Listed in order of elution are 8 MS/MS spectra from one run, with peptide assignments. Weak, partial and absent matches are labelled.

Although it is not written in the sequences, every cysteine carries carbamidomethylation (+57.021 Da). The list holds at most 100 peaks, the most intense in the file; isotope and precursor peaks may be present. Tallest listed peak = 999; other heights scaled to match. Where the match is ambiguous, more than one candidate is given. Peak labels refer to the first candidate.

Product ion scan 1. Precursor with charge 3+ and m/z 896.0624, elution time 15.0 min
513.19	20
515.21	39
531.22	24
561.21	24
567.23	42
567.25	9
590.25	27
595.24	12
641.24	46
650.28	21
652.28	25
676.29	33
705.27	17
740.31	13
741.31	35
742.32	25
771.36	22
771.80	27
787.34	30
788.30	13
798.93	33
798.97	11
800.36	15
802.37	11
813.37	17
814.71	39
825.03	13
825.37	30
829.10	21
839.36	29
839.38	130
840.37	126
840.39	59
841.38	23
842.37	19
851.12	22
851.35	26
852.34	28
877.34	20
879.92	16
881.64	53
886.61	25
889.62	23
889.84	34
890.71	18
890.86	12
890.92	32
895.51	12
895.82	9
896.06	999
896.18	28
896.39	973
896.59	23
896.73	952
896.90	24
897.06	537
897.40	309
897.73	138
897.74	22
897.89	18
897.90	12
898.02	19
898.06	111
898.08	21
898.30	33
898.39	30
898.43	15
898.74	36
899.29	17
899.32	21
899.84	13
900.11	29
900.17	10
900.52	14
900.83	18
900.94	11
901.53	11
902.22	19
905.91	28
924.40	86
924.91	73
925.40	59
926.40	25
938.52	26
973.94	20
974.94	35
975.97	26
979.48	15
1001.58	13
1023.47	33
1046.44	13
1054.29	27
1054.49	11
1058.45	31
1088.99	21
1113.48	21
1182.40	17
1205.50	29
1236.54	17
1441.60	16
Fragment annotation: 513.19 [b4], 515.21 [y9-NH3 2+], 567.25 [y10 2+], 641.24 [b5], 650.28 [y6], 676.29 [y12 2+], 740.31 [b6], 787.34 [y7], 839.38 [b7], 896.06 [precursor 3+], 896.39 [precursor 3+ isotope], 896.73 [precursor 3+ 2nd isotope], 897.06 [precursor 3+ 3rd isotope], 924.40 [y17 2+], 924.91 [y17 2+ isotope], 973.94 [y18 2+], 1023.47 [y19 2+], 1046.44 [y9]
Peptide call: SQCHQVVPPQSSFASCVHGQCGTK, probability 90%
Molecular formula: C110H172N36O37S3
Calculated monoisotopic mass: 2685.1846 Da
Mass error: -7.2 ppm
Share of listed intensity explained: 62%
Cleavages seen: 9 of 23

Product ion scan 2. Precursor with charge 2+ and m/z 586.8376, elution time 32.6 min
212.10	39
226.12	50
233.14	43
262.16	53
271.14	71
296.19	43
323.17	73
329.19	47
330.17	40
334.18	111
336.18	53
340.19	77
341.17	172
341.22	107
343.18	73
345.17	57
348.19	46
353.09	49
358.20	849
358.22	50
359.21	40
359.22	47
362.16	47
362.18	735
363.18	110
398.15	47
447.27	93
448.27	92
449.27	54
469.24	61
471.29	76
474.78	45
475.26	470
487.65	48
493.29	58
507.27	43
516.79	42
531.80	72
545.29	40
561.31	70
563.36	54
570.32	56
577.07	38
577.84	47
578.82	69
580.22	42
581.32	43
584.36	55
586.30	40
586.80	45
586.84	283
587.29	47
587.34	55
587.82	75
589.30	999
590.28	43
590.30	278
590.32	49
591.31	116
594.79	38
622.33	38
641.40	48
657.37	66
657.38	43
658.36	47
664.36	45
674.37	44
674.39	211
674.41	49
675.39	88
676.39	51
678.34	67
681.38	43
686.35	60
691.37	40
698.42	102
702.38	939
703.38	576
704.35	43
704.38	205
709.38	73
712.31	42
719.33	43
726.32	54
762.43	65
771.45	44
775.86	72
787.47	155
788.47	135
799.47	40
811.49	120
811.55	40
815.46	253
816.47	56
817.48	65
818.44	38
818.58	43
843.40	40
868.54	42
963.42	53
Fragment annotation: 212.10 [int. PN], 334.18 [a3], 340.19 [y3-H2O], 341.17 [y3-NH3], 343.18 [b6-NH3 2+], 358.20 [y3], 359.21 [y3 isotope], 362.18 [b3], 363.18 [b3 isotope], 471.29 [y4], 474.78 [y8 2+], 475.26 [b4], 561.31 [a5], 577.84 [precursor-H2O 2+], 584.36 [y5], 586.84 [precursor 2+], 587.34 [precursor 2+ isotope], 589.30 [b5], 590.30 [b5 isotope], 591.31 [b5 2nd isotope], 674.39 [a6], 675.39 [a6 isotope], 676.39 [a6 2nd isotope], 681.38 [y6-NH3], 698.42 [y6], 702.38 [b6], 703.38 [b6 isotope], 704.38 [b6 2nd isotope], 787.47 [a7], 788.47 [a7 isotope], 811.49 [y7], 815.46 [b7], 816.47 [b7 isotope]
Peptide call: [Glu->pyro-Glu]-ELHINLIPNK, probability 75%

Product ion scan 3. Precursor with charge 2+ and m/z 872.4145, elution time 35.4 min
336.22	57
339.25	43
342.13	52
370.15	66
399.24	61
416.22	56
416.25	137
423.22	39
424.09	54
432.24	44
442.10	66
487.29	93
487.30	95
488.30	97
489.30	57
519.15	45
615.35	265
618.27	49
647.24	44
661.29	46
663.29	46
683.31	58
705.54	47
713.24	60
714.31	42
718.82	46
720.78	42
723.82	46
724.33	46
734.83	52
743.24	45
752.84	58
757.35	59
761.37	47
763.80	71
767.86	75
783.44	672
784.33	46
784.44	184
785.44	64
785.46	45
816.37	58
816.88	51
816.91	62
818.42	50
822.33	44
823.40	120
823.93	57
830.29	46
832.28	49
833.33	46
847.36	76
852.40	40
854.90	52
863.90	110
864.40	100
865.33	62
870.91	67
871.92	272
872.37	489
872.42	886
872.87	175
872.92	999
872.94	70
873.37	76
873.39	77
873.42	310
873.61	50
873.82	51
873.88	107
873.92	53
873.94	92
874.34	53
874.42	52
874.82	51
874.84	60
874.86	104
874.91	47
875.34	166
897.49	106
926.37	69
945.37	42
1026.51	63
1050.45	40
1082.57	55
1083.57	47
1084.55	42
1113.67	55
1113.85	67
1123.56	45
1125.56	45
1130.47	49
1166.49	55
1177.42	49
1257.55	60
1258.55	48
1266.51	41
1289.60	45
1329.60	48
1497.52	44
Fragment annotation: 399.24 [y3-NH3], 416.25 [y3], 487.30 [y4], 615.35 [y5], 714.31 [y13-NH3 2+], 783.44 [y7], 784.44 [y7 isotope], 785.44 [y7 2nd isotope], 847.36 [b8], 863.90 [precursor-NH3 2+], 872.42 [precursor 2+], 872.92 [precursor 2+ isotope], 897.49 [y8], 1082.57 [y10], 1257.55 [b12], 1258.55 [b12 isotope], 1329.60 [y12]
Peptide call: LSVDCSANNPAQAQLR, probability 75%

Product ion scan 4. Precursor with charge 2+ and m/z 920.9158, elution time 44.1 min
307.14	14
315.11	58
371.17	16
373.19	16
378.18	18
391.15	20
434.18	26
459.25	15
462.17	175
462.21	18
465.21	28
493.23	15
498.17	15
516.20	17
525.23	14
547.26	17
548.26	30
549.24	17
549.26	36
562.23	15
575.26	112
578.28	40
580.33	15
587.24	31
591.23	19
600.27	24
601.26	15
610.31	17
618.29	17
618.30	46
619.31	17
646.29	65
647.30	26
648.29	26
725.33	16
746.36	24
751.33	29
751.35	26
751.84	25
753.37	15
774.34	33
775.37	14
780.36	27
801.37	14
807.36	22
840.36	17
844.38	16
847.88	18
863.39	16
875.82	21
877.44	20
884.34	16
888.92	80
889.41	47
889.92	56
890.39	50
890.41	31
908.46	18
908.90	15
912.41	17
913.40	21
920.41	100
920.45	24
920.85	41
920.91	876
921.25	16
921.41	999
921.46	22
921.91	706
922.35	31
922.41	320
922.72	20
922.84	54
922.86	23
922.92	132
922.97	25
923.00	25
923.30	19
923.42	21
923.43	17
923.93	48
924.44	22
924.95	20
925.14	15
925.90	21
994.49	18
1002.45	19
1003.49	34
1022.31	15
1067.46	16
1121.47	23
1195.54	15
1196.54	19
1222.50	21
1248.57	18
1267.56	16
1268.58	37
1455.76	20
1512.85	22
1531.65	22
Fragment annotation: 307.14 [y2], 315.11 [b3], 378.18 [y3], 434.18 [a4], 462.17 [b4], 465.21 [y4], 525.23 [y9-H2O 2+], 575.26 [b5], 578.28 [y5], 618.30 [a6], 646.29 [b6], 647.30 [b6 isotope], 725.33 [y6], 746.36 [a8], 774.34 [b8], 775.37 [y7-CH4SO], 863.39 [y16-H2O 2+], 888.92 [precursor-CH4SO 2+], 889.41 [precursor-CH4SO 2+ isotope], 889.92 [precursor-CH4SO 2+ 2nd isotope], 890.41 [precursor-CH4SO 2+ 3rd isotope], 912.41 [precursor-NH3 2+], 920.91 [precursor 2+], 921.41 [precursor 2+ isotope], 921.91 [precursor 2+ 2nd isotope], 922.41 [precursor 2+ 3rd isotope], 1002.45 [b10], 1067.46 [y9], 1121.47 [y10-NH3], 1195.54 [y11], 1196.54 [y11 isotope], 1248.57 [y12-H2O]
Peptide call: PGCFIAGADINM[Oxidation]LSACK, probability 99%
Molecular formula: C77H125N21O25S3
Calculated monoisotopic mass: 1839.8318 Da
Mass error: -8.0 ppm
Share of listed intensity explained: 70%
Cleavages seen: 11 of 16

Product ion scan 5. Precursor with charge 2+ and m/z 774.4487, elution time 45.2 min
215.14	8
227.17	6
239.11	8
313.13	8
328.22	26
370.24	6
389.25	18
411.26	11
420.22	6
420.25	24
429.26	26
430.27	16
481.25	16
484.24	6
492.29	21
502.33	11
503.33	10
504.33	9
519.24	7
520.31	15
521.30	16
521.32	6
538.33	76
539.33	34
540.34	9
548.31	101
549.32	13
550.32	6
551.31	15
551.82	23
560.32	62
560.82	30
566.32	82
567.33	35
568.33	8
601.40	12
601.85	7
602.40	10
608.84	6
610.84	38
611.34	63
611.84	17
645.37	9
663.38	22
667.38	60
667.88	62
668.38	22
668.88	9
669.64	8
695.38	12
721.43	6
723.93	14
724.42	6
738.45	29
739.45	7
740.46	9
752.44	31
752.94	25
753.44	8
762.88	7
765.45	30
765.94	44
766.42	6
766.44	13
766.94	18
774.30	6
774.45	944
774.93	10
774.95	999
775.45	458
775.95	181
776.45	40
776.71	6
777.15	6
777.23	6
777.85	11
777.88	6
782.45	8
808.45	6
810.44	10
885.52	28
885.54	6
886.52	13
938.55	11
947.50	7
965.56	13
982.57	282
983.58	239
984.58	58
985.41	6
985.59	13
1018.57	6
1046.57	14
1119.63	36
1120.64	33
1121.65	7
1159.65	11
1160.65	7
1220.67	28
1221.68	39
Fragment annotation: 215.14 [b2], 227.17 [int. LI], 239.11 [int. TH], 328.22 [b3], 389.25 [y3], 411.26 [b4-H2O], 429.26 [b4], 430.27 [b4 isotope], 481.25 [int. PFHV], 502.33 [y4], 519.24 [int. HPFH], 538.33 [a5], 539.33 [a5 isotope], 540.34 [a5 2nd isotope], 548.31 [b5-H2O], 549.32 [b5-H2O isotope], 550.32 [b5-H2O 2nd isotope], 551.31 [y9-H2O 2+], 560.32 [y9 2+], 560.82 [y9 2+ isotope], 566.32 [b5], 567.33 [b5 isotope], 568.33 [b5 2nd isotope], 601.40 [y5], 602.40 [y5 isotope], 610.84 [y10 2+], 645.37 [b6-H2O], 663.38 [b6], 667.38 [y11 2+], 667.88 [y11 2+ isotope], 668.38 [y11 2+ 2nd isotope], 668.88 [y11 2+ 3rd isotope], 695.38 [int. PFHVIT], 721.43 [y6-NH3], 723.93 [y12 2+], 738.45 [y6], 739.45 [y6 isotope], 765.45 [precursor-H2O 2+], 765.94 [precursor-NH3 2+], 766.44 [precursor-NH3 2+ isotope], 766.94 [precursor-NH3 2+ 2nd isotope], 774.45 [precursor 2+], 774.95 [precursor 2+ isotope], 775.45 [precursor 2+ 2nd isotope], 775.95 [precursor 2+ 3rd isotope], 782.45 [a7], 810.44 [b7], 885.52 [y7], 886.52 [y7 isotope], 947.50 [b8], 965.56 [y8-NH3], 982.57 [y8], 983.58 [y8 isotope], 984.58 [y8 2nd isotope], 985.59 [y8 3rd isotope], 1018.57 [a9], 1046.57 [b9], 1119.63 [y9], 1159.65 [b10], 1160.65 [b10 isotope], 1220.67 [y10], 1221.68 [y10 isotope]
Peptide call: TLITHPFHVITLR, probability 99%
Molecular formula: C73H118N20O17
Calculated monoisotopic mass: 1546.8984 Da
Mass error: -10.0 ppm
Share of listed intensity explained: 90%
Cleavages seen: 10 of 12

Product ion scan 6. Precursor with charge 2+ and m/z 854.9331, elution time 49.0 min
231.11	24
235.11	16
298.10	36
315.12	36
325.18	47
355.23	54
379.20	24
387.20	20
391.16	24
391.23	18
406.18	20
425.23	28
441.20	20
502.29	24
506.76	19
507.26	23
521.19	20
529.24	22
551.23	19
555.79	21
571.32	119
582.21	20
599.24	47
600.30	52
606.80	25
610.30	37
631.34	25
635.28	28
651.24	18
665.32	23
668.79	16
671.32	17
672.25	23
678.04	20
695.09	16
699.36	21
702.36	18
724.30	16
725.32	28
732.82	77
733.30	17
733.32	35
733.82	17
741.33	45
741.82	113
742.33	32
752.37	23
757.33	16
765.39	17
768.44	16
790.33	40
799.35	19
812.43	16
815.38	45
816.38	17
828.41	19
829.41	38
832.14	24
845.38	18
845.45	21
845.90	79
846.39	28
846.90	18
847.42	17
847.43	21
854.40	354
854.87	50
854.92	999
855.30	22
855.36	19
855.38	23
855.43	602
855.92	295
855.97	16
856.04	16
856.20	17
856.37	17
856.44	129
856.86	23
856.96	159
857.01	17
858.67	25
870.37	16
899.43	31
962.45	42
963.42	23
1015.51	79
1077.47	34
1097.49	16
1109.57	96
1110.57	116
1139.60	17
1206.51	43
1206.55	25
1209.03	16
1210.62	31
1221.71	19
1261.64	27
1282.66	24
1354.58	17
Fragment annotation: 298.10 [b3-NH3], 315.12 [b3], 506.76 [y9 2+], 600.30 [b6], 610.30 [y5], 828.41 [y7], 899.43 [y8], 1109.57 [y10], 1110.57 [y10 isotope], 1210.62 [y11]
Peptide call: AQDLATPLAFAHNPSR, probability 65%

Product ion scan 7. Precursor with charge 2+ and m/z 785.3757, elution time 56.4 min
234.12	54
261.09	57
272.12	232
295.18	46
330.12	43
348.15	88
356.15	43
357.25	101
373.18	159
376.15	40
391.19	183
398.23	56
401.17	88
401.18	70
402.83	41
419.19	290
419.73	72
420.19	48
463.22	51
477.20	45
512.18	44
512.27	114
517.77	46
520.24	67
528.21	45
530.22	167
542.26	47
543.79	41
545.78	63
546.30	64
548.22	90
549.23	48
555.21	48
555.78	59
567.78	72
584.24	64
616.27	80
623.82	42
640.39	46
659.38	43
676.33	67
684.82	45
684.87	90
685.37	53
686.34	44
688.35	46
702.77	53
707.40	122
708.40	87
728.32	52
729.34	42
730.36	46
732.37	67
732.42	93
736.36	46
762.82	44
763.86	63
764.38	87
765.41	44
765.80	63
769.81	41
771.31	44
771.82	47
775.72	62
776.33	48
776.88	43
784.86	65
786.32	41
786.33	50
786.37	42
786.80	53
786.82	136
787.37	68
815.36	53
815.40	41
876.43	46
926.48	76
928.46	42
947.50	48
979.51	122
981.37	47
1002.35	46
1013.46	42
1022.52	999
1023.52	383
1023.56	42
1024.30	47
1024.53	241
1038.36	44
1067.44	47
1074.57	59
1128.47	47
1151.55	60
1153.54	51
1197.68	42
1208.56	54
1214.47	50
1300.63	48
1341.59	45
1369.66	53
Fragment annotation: 272.12 [b3], 348.15 [int. AFE], 391.19 [a4], 401.18 [b4-H2O], 419.19 [b4], 419.73 [y6 2+], 530.22 [b5-H2O], 548.22 [b5], 549.23 [b5 isotope], 567.78 [y9-NH3 2+], 616.27 [int. PSMEK[Carbamyl]], 676.33 [y11-H2O 2+], 707.40 [y5], 776.88 [precursor-NH3 2+], 1022.52 [y8], 1023.52 [y8 isotope], 1024.53 [y8 2nd isotope], 1151.55 [y9], 1369.66 [y11]
Peptide call: EAAFEPSMEK[Carbamyl]IFK, probability 80%; or EAAFEPSMEKIFK[Carbamyl], probability 10%

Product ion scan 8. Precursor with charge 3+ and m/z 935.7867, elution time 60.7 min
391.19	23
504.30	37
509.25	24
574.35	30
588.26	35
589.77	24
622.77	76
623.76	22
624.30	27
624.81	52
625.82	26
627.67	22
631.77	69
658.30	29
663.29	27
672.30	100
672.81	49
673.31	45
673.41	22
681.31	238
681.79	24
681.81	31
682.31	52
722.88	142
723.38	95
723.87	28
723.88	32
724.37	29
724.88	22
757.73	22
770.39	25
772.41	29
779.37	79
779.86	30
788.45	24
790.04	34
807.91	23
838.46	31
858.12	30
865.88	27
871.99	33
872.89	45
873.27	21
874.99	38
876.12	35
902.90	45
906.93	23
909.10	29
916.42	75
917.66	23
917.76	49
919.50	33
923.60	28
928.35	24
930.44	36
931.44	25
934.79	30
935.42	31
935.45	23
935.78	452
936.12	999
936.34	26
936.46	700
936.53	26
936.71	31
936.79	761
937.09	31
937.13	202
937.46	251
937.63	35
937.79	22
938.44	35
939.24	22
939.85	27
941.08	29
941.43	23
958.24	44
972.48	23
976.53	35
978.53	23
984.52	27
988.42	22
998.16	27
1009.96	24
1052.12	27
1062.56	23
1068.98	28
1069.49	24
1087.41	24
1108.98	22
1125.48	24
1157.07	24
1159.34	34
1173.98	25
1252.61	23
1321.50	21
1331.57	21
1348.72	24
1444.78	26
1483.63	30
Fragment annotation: 574.35 [y6], 588.26 [b11 2+], 622.77 [b12-H2O 2+], 624.81 [y12 2+], 631.77 [b12 2+], 658.30 [int. PVWSGM], 672.30 [b13-H2O 2+], 672.81 [b13-H2O 2+ isotope], 673.31 [b13-H2O 2+ 2nd isotope], 673.41 [y7], 681.31 [b13 2+], 681.81 [b13 2+ isotope], 722.88 [y14 2+], 723.38 [y14 2+ isotope], 723.88 [y14 2+ 2nd isotope], 772.41 [y15 2+], 779.37 [b7], 906.93 [b17-H2O 2+], 916.42 [b8], 935.78 [precursor 3+], 936.12 [precursor 3+ isotope], 936.46 [precursor 3+ 2nd isotope], 936.79 [precursor 3+ 3rd isotope], 1009.96 [b19 2+], 1062.56 [y11], 1069.49 [y21-H2O 2+], 1444.78 [y14]
Peptide call: HGWVLGEHGDSSVPVWSGMNVAGVSLK, probability 85%
Molecular formula: C125H189N35O37S
Calculated monoisotopic mass: 2804.3704 Da
Mass error: -11.5 ppm
Share of listed intensity explained: 63%
Cleavages seen: 10 of 26

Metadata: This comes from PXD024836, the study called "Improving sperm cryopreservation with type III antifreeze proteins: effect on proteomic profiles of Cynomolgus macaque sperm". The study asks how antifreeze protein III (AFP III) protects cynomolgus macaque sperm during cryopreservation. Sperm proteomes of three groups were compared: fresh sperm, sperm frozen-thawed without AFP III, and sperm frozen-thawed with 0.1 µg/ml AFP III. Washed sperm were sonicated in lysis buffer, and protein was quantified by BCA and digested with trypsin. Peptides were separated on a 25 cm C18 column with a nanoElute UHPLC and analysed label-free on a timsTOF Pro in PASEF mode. Conditions of this sample: organism: Macaca fascicularis; material: sperm. Proteins were cut into peptides with trypsin. MS instrument: timsTOF Pro.